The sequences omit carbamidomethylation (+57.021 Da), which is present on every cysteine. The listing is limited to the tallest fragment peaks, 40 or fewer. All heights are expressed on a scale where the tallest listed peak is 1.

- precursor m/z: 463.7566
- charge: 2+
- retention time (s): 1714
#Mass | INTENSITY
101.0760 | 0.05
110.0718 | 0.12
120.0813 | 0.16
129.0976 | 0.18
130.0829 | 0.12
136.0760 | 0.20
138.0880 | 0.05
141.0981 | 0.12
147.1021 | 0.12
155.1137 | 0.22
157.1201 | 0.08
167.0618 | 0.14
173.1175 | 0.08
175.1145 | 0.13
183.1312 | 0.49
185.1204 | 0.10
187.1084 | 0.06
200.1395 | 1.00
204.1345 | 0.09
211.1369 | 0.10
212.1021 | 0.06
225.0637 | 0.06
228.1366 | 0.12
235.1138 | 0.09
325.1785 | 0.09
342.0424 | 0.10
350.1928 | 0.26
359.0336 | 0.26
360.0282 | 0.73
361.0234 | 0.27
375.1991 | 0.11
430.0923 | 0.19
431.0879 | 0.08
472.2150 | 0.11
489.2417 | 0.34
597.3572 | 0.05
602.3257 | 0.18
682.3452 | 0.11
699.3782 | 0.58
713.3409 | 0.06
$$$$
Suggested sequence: NLPINGNGK (0.99)
Chemical formula: C39H67N13O13
Monoisotopic mass: 925.4981 Da
Precursor error: +0.6 ppm
Explained intensity: 40%
Bond coverage: 5 of 8
Taxon: Homo sapiens
Neutral mass: 925.499 Da
Specificity: one end was not made by the enzyme
Order not shown by the fragments: N1-L2, G6-N7, G8-K9
Annotated peaks: 187.1084 [y2-17], 200.1395 [a2], 204.1345 [y2], 228.1366 [b2], 350.1928 [y7^2], 375.1991 [y4], 472.2150 [y5-17], 489.2417 [y5], 602.3257 [y6], 682.3452 [y7-17], 699.3782 [y7]

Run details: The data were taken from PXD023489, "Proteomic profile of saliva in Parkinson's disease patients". Sample: Homo sapiens. Sample conditions: material: saliva. Digestion protease: trypsin. Acquired on Q Exactive.